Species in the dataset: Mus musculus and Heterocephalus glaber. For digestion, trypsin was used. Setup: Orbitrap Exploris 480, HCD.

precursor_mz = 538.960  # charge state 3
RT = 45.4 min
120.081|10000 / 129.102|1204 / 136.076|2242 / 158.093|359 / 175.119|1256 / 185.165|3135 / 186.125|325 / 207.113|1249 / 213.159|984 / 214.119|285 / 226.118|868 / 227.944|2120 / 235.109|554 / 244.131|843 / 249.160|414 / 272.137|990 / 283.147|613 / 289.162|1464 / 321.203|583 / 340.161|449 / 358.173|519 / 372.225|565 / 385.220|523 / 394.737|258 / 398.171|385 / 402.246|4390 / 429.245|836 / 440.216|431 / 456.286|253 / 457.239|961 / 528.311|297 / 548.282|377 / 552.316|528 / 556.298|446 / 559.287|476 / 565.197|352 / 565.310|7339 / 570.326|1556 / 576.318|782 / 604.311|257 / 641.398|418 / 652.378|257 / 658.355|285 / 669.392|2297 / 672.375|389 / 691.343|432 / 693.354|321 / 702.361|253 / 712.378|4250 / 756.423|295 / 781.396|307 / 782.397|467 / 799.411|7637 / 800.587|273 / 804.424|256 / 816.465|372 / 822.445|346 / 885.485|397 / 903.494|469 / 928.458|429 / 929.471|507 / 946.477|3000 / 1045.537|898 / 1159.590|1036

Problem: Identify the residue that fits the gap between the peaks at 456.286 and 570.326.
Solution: A residue mass of 114.043, that of asparagine (N), matches the observed gap of 114.040.

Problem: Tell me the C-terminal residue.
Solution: Arginine, i.e. R.

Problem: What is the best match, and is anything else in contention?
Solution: LVDKNVFSFYLNR (confidence 99%)

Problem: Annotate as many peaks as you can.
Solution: imm. F at 120.081, imm. Y at 136.076, y1-NH3 at 158.093, y1 at 175.119, a2 at 185.165, NV-CO internal at 186.125, FS-CO internal at 207.113, b2 at 213.159, NV internal at 214.119, FS internal at 235.109, DK internal at 244.131, y2-NH3 at 272.137, y2 at 289.162, DKN internal at 358.173, y3-NH3 at 385.220, SFY internal at 398.171, y3 at 402.246, b4 at 456.286, VDKN internal at 457.239, y4-NH3 at 548.282, b5-H2O at 552.316, y4 at 565.310, b5 at 570.326, a6 at 641.398, b6 at 669.392, y5 at 712.378, y6-H2O at 781.396, y6 at 799.411, b7 at 816.465, b8-H2O at 885.485, b8 at 903.494, y7 at 946.477, y8 at 1045.537, y9 at 1159.590

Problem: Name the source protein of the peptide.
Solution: Cathepsin D (CTSD, A0A0P6JIT4, Heterocephalus glaber), residues 221 to 233 (shared; other genes: 1).

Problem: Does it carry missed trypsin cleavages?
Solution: The chain stayed uncut after K4, which makes 1.

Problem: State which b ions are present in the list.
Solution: b2, b4, b5, b6, b7 and b8.

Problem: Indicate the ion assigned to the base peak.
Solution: The ion imm. F gives the peak at m/z 120.081; it corresponds to the immonium ion of phenylalanine.